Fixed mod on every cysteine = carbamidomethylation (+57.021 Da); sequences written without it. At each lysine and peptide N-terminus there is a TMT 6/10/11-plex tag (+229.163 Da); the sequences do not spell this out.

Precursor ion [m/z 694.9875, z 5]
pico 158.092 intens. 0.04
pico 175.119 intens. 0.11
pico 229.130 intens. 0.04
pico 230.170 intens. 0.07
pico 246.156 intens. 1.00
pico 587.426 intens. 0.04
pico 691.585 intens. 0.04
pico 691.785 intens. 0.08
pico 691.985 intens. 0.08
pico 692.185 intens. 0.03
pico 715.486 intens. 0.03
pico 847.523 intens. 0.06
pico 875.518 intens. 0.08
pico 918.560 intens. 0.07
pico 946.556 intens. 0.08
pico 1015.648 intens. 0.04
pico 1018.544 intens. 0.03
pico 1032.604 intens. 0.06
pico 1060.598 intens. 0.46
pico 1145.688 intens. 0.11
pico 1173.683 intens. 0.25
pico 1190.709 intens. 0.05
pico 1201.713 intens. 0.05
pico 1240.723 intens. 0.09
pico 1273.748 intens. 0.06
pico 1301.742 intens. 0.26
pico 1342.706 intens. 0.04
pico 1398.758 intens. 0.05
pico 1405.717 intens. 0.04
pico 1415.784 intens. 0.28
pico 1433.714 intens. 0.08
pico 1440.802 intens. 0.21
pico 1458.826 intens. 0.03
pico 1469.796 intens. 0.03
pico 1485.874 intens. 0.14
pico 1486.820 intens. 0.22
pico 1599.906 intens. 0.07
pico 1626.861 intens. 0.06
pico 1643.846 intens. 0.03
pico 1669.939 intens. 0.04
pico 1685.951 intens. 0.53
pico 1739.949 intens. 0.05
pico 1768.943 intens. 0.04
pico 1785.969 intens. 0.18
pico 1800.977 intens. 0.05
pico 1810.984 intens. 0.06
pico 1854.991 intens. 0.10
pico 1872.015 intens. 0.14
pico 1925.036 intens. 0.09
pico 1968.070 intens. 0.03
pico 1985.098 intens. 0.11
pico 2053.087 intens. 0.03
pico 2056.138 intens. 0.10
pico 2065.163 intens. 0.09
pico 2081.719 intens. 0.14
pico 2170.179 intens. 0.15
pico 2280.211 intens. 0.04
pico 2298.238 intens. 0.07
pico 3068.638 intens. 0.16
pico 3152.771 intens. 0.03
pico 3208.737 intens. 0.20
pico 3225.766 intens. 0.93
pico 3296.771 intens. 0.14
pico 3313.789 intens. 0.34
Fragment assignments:
158.09 y1-NH3+
175.12 y1+
229.13 y2-NH3+
230.17 cleaved tag
246.16 y2+
587.43 b1+
691.59 precursor-NH3^5
691.79 precursor-NH3^5 13C
691.99 precursor-NH3^5 13C2
692.19 precursor-NH3^5 13C3
715.49 b2+
847.52 a3+
875.52 b3+
918.56 a4+
946.56 b4+
1015.65 y7+
1032.60 a5+
1060.60 b5+
1145.69 a6+
1173.68 b6+
1201.71 y9+
1273.75 a7+
1301.74 b7+
1398.76 b8-NH3+
1415.78 b8+
1458.83 a9+
1469.80 b9-NH3+
1485.87 y11+
1486.82 b9+
1599.91 b10+
1685.95 y13+
1768.94 b12-NH3+
1785.97 b12+
1800.98 y14+
1854.99 y15-NH3+
1872.02 y15+
1985.10 y16+
2056.14 y17+
2170.18 y18+
2280.21 y19-H2O+
2298.24 y19+
3208.74 b23-NH3+
3225.77 b23+
Ranked matches:
* KQCANLQNAIADAEQRGELALKDAR, 99%
Chemical formula: C138[13C]12H255N42[15N]3O46S
Theoretical neutral mass: 3469.9032 Da
Precursor mass error: -0.6 ppm
Matched intensity: 78%
Cleavages seen: 17 of 24
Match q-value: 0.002
Source protein: Keratin, type II cytoskeletal 5 (KRT5, P13647)
Location: 405-429
Residues the ladder does not order: A13-E14, Q15-R16, G17-E18, L19-D23

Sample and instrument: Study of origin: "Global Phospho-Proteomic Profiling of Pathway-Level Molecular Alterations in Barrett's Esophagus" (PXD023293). The specimen is from Homo sapiens. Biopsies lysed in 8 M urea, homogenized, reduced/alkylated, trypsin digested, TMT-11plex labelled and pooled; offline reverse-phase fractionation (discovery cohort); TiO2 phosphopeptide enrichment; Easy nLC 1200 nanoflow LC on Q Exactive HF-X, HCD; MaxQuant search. Recorded for this sample: material: esophageal biopsy; multiplexed: Barrett's esophagus, paired adjacent normal and non-Barrett's control biopsies. Peptides were generated by digestion with trypsin. The experiment used Q Exactive HF-X as its mass spectrometer. Fragment peaks have been charge-reduced to 1+ wherever their charge could be determined.